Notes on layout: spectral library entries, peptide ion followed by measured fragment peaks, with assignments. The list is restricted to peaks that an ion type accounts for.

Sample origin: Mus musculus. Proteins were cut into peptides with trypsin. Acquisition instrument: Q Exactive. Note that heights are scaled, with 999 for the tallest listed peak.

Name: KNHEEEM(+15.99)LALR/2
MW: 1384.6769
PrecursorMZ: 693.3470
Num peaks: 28
102.055 155 imm E
110.071 984 imm H
112.087 181 imm R-NH3
158.092 190 y1-NH3
175.116 999 y1
243.144 250 b2
288.203 125 y2
359.239 163 y3
362.192 135 b3-H2O
363.177 131 b3-NH3
380.203 206 b3
381.149 76 int. NHE
509.245 79 b4
540.274 132 y9-CH4SO 2+
555.361 170 y5-CH4SO
572.275 248 y9 2+
619.358 82 y5
620.779 71 y10-NH3 2+
629.296 116 y10 2+
661.347 283 precursor-CH4SO 2+
684.831 136 precursor-NH3 2+
748.399 81 y6
813.444 523 y7-CH4SO
877.438 218 y7
942.486 482 y8-CH4SO
1006.479 321 y8
1079.543 393 y9-CH4SO
1193.592 77 y10-CH4SO
Assignment confidence: 99%